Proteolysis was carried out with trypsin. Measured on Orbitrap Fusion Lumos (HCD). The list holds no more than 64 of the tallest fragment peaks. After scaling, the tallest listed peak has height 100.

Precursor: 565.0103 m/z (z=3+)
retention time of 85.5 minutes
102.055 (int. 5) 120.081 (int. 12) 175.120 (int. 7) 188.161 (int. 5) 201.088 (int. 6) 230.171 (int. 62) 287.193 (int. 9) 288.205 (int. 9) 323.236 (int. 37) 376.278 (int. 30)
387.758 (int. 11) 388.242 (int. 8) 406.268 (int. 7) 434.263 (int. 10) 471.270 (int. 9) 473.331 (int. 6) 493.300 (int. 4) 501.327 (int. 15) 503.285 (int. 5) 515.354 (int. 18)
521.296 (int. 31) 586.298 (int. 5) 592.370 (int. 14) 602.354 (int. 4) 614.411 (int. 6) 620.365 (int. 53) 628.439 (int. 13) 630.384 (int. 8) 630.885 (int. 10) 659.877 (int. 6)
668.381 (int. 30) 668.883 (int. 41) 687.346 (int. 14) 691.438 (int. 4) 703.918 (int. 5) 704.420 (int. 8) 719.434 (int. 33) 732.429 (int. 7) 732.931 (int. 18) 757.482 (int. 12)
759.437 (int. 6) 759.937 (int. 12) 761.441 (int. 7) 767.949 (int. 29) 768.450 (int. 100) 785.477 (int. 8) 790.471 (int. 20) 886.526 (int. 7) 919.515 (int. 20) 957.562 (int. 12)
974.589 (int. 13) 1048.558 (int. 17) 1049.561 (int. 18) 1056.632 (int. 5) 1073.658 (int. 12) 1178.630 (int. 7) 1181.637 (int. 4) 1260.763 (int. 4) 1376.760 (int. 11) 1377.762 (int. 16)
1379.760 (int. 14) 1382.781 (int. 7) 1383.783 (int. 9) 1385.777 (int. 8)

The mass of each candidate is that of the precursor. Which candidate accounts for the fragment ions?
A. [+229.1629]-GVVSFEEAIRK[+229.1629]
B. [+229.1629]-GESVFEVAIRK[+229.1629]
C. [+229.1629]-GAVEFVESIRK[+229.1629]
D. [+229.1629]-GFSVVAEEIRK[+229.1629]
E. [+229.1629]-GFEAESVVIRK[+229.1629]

Choose D, [+229.1629]-GFSVVAEEIRK[+229.1629]. Match counts for b and y ions: 7 for A, 5 for B, 5 for C, 15 for D and 7 for E.

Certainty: 0.99
Annotated peaks:
376.28 y1 +K[+229.1629]
323.24 y3++ +IR
387.76 y4++ +E
974.59 y6 +AE
1073.66 y7 +V
630.38 y9++ +SV
703.92 y10++ +F
287.19 b1 +[+229.1629]-G
434.26 b2 +F
521.30 b3 +S
620.37 b4 +V
719.43 b5 +V
790.47 b6 +A
919.52 b7 +E
1048.56 b8 +E
515.35 y2-NH3
628.44 y3-NH3
757.48 y4-NH3
886.53 y5-NH3
957.56 y6-NH3
1056.63 y7-NH3
503.29 b3-H2O
602.35 b4-H2O
406.27 a2
493.30 a3
592.37 a4
691.44 a5
201.09 internal-AE
102.06 imm E
120.08 imm F
230.17 tag ion
630.89 y9++ isotope
1049.56 b8 isotope